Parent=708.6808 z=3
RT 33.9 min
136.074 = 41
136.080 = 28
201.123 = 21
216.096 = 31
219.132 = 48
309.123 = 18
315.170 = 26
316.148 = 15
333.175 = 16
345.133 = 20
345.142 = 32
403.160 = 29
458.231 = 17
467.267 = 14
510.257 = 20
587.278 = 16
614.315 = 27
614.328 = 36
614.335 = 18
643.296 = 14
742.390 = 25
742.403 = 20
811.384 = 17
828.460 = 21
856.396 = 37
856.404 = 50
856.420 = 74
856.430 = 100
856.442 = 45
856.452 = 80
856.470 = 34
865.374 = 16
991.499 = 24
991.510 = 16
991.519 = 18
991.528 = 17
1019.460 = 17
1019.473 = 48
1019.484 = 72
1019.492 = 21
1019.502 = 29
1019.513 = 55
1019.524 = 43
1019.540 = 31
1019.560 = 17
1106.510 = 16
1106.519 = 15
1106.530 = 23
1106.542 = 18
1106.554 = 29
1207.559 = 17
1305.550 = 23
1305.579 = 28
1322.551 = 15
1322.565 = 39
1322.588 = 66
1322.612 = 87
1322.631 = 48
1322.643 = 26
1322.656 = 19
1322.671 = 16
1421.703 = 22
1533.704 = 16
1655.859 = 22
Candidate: (ac)-SSQIRQNYSTDVEAAVNSL (confidence 99%)
Formula: C88H142N26O35 | Monoisotopic mass: 2123.0131 Da | Intensity explained: 32% | Bond coverage: 13 of 18 | Protein match: Ferritin light chain (FTL, P02792) | Residues: 2-20 | Species: Homo sapiens | Order taken from the database: S1-Q3, E13-A14, A15-V16, S18-L19
Marked peaks:
219.13: y2
333.18: y3
345.14: b3
458.23: b4
614.33: b5
742.39: b6
856.43: b7
1019.49: b8
510.26: b8(2+)
1106.52: b9
1207.56: b10
1322.59: b11
1421.70: b12
811.38: b14(2+)
201.12: y2-H2O
315.17: y3-H2O
316.15: y3-NH3
1305.58: b11-NH3
1533.70: b13-NH3
991.50: a8
136.07: Y immonium

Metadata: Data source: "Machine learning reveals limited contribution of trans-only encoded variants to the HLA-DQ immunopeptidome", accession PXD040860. Species sampled: Homo sapiens. Protease treatment was omitted before the peptides were measured. Data acquired on TripleTOF 5600.